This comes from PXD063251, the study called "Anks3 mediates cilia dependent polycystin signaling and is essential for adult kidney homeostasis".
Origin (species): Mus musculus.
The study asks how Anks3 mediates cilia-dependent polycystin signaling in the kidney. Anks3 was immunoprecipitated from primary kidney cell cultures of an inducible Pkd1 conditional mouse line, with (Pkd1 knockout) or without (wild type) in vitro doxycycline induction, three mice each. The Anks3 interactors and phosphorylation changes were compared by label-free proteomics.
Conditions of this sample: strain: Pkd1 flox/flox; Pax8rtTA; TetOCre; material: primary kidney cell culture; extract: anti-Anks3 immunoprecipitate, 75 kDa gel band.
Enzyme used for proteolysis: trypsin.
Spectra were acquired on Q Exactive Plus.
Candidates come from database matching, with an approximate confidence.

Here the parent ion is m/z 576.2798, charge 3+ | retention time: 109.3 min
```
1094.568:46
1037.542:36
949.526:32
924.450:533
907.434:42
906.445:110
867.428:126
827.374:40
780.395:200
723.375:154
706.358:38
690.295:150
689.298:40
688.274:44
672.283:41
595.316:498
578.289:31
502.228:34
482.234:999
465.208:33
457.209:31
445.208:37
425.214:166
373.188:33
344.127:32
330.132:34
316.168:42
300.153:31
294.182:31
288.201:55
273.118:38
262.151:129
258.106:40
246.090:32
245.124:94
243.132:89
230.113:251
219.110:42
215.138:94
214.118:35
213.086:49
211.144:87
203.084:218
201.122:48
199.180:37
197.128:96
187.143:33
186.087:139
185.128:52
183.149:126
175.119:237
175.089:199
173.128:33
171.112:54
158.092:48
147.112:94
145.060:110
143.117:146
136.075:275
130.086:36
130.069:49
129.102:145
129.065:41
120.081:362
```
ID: MALEGMGIGSGQLGYSR (99%)
PTMs: none; Molecular formula: C72H119N21O24S2; Calculated monoisotopic mass: 1725.8178 Da; Explained intensity: 73%; Bond coverage: 15 of 16; Organism: Mus musculus; Precursor neutral mass: 1725.818 Da
Annotation: y1 +R 175.119, y2 +S 262.151, y3 +Y 425.214, y4 +G 482.234, y5 +L 595.316, y6 +Q 723.375, y7 +G 780.395, y8 +S 867.428, y9 +G 924.450, y10 +I 1037.542, y11 +G 1094.568, b2 +MA 203.084, b3 +L 316.168, b4 +E 445.208, b5 +G 502.228, b7 +MG 690.295, y1-17 158.092, y2-17 245.124, y4-17 465.208, y5-17 578.289, y6-17 706.358, y9-18 906.445, y9-17 907.434, b7-18 672.283, a2 175.089, internal GI-28 143.117, internal GS 145.060, internal GI 171.112, internal AL 185.128, internal GQ 186.087, internal LE-28 215.138, internal LE 243.132, internal GMG 246.090, internal SGQ 273.118, internal LEG 300.153, immonium Y 136.075